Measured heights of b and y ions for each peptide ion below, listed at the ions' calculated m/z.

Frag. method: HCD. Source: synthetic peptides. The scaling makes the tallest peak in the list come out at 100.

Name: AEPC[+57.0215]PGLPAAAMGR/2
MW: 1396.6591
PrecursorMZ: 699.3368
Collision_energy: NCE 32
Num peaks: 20
175.1190 4 y1
201.0870 4 b2
298.1397 2 b3
337.1761 3 y7++
363.1809 5 y3
458.1704 2 b4
470.7553 8 y10++
505.2551 1 y5
550.7706 6 y11++
576.2922 1 y6
599.2970 12 y12++
673.3450 46 y7
725.3287 1 b7
786.4291 3 y8
822.3815 1 b8
843.4506 6 y9
893.4186 2 b9
940.5033 100 y10
1100.5339 5 y11
1197.5867 9 y12

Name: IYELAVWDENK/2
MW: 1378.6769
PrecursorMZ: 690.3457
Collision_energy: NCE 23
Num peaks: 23
147.1128 4 y1
261.1557 10 y2
277.1547 83 b2
390.1983 8 y3
395.6901 1 y6++
406.1973 84 b3
487.7507 1 y8++
505.2253 29 y4
519.2813 26 b4
552.2720 5 y9++
590.3184 36 b5
633.8037 11 y10++
689.3868 33 b6
691.3046 87 y5
790.3730 78 y6
861.4101 95 y7
875.4662 8 b7
974.4942 58 y8
990.4931 2 b8
1103.5367 100 y9
1119.5356 3 b9
1233.5786 1 b10
1266.6001 16 y10

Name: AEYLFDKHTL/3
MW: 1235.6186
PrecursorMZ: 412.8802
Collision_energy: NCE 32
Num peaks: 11
132.1019 61 y1
201.0870 52 b2
233.1496 36 y2
364.1503 12 b3
370.2085 92 y3
380.7030 37 y6++
437.2451 18 y7++
518.7767 13 y8++
613.3304 45 y5
760.3988 100 y6
873.4828 33 y7